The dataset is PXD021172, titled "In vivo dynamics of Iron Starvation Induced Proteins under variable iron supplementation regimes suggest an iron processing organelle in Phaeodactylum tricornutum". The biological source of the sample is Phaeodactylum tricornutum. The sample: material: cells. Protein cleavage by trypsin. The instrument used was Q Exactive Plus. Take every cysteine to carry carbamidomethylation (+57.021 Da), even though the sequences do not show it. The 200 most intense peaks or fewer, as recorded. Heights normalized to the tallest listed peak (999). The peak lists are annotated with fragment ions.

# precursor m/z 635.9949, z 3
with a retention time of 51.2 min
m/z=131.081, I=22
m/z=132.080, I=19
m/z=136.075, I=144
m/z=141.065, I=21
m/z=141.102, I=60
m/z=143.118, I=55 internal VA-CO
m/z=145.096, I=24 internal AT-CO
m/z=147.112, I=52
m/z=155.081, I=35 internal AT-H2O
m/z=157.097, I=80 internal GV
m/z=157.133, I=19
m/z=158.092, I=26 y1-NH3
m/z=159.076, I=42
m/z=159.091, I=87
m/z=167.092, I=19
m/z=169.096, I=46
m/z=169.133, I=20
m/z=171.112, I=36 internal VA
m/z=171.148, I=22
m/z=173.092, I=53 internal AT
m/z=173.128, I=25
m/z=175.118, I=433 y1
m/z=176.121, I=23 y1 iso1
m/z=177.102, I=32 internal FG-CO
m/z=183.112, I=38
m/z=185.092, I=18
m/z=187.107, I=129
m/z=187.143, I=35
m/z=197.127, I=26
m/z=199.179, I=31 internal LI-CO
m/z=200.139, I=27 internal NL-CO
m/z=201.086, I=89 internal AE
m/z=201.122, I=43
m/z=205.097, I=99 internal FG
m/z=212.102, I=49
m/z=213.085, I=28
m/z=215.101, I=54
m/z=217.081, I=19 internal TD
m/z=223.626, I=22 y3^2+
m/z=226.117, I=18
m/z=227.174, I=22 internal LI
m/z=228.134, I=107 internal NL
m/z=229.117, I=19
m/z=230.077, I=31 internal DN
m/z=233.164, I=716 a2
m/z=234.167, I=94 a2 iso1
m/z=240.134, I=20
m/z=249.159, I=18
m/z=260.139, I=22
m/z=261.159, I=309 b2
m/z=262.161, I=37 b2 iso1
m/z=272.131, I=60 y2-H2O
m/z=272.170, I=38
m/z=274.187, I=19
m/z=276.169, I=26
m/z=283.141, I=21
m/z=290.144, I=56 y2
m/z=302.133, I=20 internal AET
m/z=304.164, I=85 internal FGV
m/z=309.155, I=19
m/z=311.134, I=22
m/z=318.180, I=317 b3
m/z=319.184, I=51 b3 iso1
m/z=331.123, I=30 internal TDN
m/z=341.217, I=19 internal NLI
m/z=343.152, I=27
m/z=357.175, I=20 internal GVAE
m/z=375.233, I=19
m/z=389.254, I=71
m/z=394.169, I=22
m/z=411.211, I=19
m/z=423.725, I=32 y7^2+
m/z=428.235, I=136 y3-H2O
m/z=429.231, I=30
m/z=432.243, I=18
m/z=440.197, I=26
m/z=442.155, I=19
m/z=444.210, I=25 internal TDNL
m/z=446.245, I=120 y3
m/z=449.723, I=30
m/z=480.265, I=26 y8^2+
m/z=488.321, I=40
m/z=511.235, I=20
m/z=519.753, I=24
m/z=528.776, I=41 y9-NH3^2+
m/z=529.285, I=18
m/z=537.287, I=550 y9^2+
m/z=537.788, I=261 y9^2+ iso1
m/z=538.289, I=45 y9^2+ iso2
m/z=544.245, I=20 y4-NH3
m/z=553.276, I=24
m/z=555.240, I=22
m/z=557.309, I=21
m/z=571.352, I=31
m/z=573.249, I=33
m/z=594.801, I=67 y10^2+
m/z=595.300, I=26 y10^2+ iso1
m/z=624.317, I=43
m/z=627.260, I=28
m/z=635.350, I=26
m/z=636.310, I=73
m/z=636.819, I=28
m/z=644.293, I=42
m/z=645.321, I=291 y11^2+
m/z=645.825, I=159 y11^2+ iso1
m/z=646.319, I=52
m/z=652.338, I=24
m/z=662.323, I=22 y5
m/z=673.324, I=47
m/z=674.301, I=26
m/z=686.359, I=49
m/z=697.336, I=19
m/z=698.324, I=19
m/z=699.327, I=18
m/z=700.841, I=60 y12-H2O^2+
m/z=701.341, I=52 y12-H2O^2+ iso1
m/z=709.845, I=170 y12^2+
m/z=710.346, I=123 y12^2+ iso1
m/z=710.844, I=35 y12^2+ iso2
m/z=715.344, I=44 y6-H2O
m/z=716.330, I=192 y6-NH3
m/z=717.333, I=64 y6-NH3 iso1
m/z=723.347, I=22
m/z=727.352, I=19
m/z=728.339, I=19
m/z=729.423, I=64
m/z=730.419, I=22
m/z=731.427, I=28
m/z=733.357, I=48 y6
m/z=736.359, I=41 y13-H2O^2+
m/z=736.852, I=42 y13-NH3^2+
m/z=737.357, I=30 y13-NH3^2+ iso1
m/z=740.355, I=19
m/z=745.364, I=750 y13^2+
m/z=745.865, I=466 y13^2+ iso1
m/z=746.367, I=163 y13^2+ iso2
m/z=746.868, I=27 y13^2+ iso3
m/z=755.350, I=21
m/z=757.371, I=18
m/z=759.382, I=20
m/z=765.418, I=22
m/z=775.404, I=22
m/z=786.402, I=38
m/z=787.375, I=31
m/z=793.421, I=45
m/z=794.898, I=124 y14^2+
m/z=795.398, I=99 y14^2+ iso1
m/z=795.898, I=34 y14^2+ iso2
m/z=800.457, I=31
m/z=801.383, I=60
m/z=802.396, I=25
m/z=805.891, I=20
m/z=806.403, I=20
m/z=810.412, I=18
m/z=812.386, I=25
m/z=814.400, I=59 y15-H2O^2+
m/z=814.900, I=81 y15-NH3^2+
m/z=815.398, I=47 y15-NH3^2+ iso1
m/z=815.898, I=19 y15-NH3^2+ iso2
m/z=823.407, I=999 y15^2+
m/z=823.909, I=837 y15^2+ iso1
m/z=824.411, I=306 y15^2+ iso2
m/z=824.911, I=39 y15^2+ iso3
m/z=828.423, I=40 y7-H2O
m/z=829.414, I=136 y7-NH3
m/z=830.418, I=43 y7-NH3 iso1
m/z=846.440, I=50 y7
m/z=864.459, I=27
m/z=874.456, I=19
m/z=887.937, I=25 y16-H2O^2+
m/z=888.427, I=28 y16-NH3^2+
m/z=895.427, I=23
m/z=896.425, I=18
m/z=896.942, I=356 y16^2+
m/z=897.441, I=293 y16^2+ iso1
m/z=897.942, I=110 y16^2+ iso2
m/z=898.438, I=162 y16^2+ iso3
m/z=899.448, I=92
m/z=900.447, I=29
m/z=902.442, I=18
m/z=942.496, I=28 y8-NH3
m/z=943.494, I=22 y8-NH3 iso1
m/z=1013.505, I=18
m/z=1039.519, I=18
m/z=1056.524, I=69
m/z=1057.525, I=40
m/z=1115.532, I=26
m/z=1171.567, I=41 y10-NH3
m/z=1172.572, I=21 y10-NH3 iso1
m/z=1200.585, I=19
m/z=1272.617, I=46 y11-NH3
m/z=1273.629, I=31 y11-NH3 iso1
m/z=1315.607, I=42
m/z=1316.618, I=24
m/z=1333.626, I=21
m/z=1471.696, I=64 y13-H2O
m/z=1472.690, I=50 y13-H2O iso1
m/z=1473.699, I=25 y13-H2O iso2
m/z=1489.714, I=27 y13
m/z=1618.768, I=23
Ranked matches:
#1 IFGVAETDNLIATDRDR - confident, 99%
Mods: none
Molecular formula: C81H132N24O29
Mass error: +1.9 ppm
Explained intensity: 77%
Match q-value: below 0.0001
Measured neutral mass: 1904.963 Da
Residues whose order the peaks leave open: T13-D14